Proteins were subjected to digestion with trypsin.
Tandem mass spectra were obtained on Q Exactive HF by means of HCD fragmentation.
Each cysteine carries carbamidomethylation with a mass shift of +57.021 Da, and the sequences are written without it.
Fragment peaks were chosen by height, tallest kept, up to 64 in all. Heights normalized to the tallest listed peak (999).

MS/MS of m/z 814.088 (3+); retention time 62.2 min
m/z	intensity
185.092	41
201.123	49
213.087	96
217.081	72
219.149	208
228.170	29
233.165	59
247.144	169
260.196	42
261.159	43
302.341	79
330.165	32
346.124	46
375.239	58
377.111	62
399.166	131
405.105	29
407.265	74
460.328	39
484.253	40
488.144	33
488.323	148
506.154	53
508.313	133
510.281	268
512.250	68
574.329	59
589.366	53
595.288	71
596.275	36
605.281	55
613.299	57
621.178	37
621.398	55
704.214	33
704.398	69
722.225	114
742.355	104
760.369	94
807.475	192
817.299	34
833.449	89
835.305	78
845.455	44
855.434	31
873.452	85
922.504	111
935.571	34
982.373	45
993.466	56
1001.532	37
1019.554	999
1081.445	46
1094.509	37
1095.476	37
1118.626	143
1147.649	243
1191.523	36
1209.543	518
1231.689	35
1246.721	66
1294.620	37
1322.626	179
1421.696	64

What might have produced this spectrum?
KVFITDECTDIVPDWLTFLK
Certainty: 0.99
Runners-up: none

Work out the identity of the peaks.
internal-PD-CO 185.092
internal-PD 213.087
internal-TD 217.081
internal-VF-CO 219.149
b(2) 228.170
internal-FI-CO 233.165
internal-VF 247.144
y(2) 260.196
internal-FI 261.159
internal-ITD 330.165
internal-TDE 346.124
b(3) 375.239
internal-CTD 377.111
internal-PDW 399.166
internal-DEC 405.105
y(3) 407.265
a(4) 460.328
b(4) 488.323
internal-TDEC 506.154
y(4) 508.313
y(8)++ 510.281
internal-PDWL 512.250
b(5) 589.366
b(10)-H2O++ 596.275
b(10)++ 605.281
internal-PDWLT 613.299
y(5) 621.398
b(6) 704.398
internal-PDWLTF 760.369
y(6) 807.475
b(7) 833.449
y(7) 922.504
b(8) 993.466
y(8)-H2O 1001.532
y(8) 1019.554
b(9) 1094.509
y(9) 1118.626
b(10)-H2O 1191.523
b(10) 1209.543
b(11) 1322.626
b(12) 1421.696

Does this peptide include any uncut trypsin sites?
Cleavage was missed after K1, for a total of 1.

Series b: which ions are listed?
b2, b3, b4, b5, b6, b7, b8, b9, b10, b11 and b12.

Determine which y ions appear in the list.
y2, y3, y4, y5, y6, y7, y8 and y9.

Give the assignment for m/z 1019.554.
mz=1019.554; ion=y(8); description=the last 8 residues (PDWLTFLK), charge 1+